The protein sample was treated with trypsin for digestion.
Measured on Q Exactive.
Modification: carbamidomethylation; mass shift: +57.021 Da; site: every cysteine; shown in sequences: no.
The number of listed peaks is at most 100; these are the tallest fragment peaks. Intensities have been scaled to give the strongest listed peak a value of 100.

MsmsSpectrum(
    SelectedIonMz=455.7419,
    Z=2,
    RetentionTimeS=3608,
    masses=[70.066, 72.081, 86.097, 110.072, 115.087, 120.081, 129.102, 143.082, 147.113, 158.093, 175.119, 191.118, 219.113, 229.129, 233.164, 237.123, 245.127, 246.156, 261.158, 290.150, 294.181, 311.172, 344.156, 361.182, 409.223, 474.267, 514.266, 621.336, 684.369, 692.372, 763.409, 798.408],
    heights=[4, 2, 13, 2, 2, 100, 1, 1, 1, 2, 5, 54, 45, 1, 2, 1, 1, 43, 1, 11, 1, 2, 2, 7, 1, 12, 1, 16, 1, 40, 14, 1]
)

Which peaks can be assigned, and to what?
| m/z | ion |
|---|---|
| 86.097 | immonium L/I |
| 115.087 | internal AA-CO |
| 120.081 | immonium F |
| 143.082 | internal AA |
| 158.093 | y1-NH3 |
| 175.119 | y1 |
| 191.118 | a2 |
| 219.113 | b2 |
| 229.129 | y2-NH3 |
| 233.164 | internal FI-CO |
| 246.156 | y2 |
| 261.158 | internal FI |
| 290.150 | b3 |
| 311.172 | y5++ |
| 344.156 | y3-NH3 |
| 361.182 | y3 |
| 474.267 | y4 |
| 621.336 | y5 |
| 692.372 | y6 |
| 763.409 | y7 |

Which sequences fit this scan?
{"FAAFIDAR": "99%"}

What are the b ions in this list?
b2 and b3.

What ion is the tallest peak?
That's immonium F at m/z 120.081, in other words the immonium ion of phenylalanine.

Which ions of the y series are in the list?
y1, y2, y3, y4, y5, y6 and y7.

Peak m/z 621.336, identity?
m/z 621.336 corresponds to y5, i.e. the last 5 residues (FIDAR), charge 1+.